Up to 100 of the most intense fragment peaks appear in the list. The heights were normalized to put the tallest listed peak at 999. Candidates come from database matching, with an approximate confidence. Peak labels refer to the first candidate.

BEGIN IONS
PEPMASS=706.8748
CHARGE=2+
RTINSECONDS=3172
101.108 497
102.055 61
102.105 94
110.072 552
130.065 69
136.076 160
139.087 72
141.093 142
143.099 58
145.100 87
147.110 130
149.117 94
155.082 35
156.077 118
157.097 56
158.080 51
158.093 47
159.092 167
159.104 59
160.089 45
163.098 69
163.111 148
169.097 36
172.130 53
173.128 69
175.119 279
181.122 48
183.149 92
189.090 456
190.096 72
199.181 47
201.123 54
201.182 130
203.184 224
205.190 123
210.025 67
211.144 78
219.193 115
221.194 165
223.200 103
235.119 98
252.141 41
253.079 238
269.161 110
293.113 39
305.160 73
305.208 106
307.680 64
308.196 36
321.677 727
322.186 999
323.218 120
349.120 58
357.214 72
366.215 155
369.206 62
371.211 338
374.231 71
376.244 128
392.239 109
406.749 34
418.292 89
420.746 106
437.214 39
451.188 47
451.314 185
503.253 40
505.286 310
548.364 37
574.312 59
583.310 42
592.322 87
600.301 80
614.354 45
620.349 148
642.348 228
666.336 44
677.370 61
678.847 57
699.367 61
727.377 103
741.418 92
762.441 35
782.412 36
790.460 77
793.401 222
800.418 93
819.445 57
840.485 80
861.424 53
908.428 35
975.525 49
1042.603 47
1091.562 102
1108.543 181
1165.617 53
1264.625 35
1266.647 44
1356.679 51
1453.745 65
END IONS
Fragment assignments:
* 175.119 = y1 +R
* 322.186 = y2 +F
* 437.214 = y3 +N[Deamidated]
* 793.401 = y6 +GLW
* 908.428 = y7 +D
* 392.239 = b1 +[iTRAQ8plex]-S
* 620.349 = b3 +LD
* 677.370 = b4 +G
* 790.460 = b5 +L
* 1091.562 = b7 +WN[Deamidated]
* 158.093 = y1-NH3
* 305.160 = y2-NH3
* 159.092 = imm(W)
Candidate sequences:
1. [iTRAQ8plex]-SLDGLWN[Deamidated]FR (confidence 99%)
PTMs: an iTRAQ 8-plex tag on the N-terminus and deamidation on N7
Chemical formula: C58[13C]7H97N16[15N]O18
Mass error: -3.7 ppm
Measured neutral mass: 1411.735 Da

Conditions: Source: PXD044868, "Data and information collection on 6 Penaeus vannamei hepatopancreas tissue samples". Species of origin: Penaeus vannamei. Recorded for this sample: material: hepatopancreas; treatment: white spot syndrome virus infection; time: 12 h post infection. Digestion: trypsin. The mass spectrometer was Q Exactive HF.